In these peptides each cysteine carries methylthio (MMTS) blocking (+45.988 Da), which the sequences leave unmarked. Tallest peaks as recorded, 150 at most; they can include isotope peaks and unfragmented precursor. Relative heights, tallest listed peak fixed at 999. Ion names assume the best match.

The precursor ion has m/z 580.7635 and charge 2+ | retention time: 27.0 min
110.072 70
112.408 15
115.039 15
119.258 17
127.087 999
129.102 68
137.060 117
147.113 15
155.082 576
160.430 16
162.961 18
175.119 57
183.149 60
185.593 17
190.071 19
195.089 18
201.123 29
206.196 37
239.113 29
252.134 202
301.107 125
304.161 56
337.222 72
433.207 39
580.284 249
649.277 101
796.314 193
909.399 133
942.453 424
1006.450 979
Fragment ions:
- 127.09: a2
- 155.08: b2
- 175.12: y1
- 252.13: b3
- 304.16: y2
- 433.21: y3
- 649.28: y5
- 796.31: y6
- 909.40: y7
- 942.45: y8-CH4SO
- 1006.45: y8
Top hit: GPPIM[Oxidation]TDEER, near certain
Mods: oxidation on M5
Calculated monoisotopic mass: 1159.5179 Da
Cleavages seen: 7 of 9
Precursor neutral mass: 1159.512 Da
Order not fixed by the main ion series: G1-P2, T6-D7

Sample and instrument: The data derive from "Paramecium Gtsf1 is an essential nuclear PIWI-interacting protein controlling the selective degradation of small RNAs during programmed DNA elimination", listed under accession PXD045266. The sample analysed here came from Paramecium triaurelia. Proteolysis: trypsin. The instrument in this experiment was LTQ Orbitrap Elite.